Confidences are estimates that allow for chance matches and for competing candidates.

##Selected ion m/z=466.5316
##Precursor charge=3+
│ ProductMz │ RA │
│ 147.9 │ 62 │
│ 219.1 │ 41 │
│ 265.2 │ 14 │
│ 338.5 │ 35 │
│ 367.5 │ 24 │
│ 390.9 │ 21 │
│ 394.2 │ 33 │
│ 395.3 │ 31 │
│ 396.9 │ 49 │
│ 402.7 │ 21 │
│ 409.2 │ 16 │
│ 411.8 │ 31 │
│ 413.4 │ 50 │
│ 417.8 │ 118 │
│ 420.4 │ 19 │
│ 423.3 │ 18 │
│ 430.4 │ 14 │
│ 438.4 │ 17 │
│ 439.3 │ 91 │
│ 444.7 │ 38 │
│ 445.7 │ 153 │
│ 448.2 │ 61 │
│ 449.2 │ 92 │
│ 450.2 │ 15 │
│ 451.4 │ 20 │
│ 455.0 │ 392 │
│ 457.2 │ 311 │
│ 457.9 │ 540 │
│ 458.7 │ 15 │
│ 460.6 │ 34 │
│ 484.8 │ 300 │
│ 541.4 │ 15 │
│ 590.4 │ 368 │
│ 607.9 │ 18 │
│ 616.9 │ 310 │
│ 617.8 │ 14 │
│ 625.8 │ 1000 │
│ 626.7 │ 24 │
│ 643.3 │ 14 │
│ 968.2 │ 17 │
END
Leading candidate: KHEGEEEEPNAE (very likely)
Theoretical neutral mass: 1396.5743 Da | Error: -0.9 ppm | Matched intensity: 50% | Bond coverage: 3 of 11 | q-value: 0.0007 | Organism: Bemisia tabaci | Neutral mass: 1396.573 Da
Peak identities: y1 = 147.9 | y2 = 219.1 | b11^3 = 417.8 | precursor-H2O^3 = 460.6 | b8^2 = 484.8 | b10^2 = 590.4 | b11-H2O^2 = 616.9 | b11^2 = 625.8

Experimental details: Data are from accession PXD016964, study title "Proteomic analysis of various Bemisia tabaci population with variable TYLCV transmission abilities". The biological source of the sample is Bemisia tabaci. Recorded for this sample: material: whole adult insects; medium: cotton seedlings. Digested with trypsin. MS/MS acquired on LTQ Orbitrap Velos. Fragment m/z values are accurate only to about 0.5.